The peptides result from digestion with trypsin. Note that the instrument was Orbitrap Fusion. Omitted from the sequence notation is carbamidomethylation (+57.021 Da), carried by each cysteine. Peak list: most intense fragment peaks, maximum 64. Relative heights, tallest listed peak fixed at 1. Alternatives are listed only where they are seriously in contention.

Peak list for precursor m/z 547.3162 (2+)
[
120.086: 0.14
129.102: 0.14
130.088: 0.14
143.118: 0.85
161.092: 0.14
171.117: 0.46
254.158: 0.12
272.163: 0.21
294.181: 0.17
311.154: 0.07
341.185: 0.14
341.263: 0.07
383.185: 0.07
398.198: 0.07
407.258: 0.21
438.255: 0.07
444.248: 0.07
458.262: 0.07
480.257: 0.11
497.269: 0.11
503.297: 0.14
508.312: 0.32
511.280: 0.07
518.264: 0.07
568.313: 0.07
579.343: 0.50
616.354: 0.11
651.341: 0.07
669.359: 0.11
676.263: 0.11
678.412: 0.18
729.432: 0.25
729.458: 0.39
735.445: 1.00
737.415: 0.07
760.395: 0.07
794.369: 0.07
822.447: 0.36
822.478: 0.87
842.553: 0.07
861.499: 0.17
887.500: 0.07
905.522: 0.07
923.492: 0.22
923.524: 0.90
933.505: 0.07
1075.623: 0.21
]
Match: GLTSGVATLFK
ID confidence: 99%
Modified residues: none | Elemental formula: C50H84N12O15 | Precursor mass error: -0.1 ppm | Matched intensity: 60% | Bond coverage: 8 of 10 | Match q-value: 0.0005 | Precursor neutral mass: 1092.618 Da | Order taken from the database: G1-L2, F10-K11
Peak assignments:
y1-H2O	129.102
y1-NH3	130.088
a2	143.118
b3	272.163
y2	294.181
b4-H2O	341.185
b5-H2O	398.198
y3	407.258
b6-H2O	497.269
y4	508.312
b7-H2O	568.313
y5	579.343
b8-H2O	669.359
y6	678.412
y7	735.445
y8	822.478
y9-H2O	905.522
y9	923.524